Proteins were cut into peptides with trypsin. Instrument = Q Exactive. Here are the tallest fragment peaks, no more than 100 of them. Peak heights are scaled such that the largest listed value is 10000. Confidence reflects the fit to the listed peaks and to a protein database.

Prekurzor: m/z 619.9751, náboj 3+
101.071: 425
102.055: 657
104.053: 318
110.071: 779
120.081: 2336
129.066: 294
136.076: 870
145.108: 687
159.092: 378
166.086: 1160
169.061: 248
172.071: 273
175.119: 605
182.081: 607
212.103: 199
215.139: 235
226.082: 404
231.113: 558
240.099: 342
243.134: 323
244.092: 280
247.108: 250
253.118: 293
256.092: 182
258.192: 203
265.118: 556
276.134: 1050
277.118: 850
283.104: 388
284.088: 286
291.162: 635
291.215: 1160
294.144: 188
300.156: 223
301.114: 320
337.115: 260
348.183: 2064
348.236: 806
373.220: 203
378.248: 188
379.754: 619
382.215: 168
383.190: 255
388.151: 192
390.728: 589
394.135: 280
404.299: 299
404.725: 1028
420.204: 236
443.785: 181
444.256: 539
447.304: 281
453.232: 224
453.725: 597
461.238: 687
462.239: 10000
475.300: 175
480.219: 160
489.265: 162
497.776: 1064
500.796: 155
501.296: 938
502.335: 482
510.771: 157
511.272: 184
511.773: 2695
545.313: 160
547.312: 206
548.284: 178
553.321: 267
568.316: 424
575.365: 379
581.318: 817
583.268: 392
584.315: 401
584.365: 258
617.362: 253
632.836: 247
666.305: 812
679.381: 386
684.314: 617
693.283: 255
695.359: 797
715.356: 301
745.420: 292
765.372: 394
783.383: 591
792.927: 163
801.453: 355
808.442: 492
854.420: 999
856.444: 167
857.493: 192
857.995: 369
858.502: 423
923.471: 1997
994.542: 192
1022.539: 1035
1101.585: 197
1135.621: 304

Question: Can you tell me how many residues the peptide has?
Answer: The peptide is 15 residues long.

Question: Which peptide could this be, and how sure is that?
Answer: [+144.1021]-LGEHNIDVLEGNEQF (high, 99%)

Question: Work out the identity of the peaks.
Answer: 101.071 [immonium Q], 102.055 [immonium E], 110.071 [immonium H], 120.081 [immonium F], 145.108 [intact tag], 166.086 [y1], 172.071 [GN internal], 215.139 [LE-CO internal], 226.082 [NE-H2O internal], 243.134 [LE internal], 244.092 [NE internal], 258.192 [b1], 276.134 [y2-H2O], 277.118 [y2-NH3], 283.104 [EGN-H2O internal], 291.162 [b4²⁺], 294.144 [y2], 300.156 [LEG internal], 301.114 [EGN internal], 348.183 [b5²⁺], 404.725 [b6²⁺], 444.256 [b3], 453.232 [b7-H2O²⁺], 453.725 [b7-NH3²⁺], 462.239 [b7²⁺], 480.219 [HNID internal], 511.773 [b8²⁺], 553.321 [a4], 568.316 [b9²⁺], 581.318 [b4], 632.836 [b10²⁺], 695.359 [b5], 808.442 [b6], 923.471 [b7], 994.542 [a8], 1022.539 [b8], 1135.621 [b9]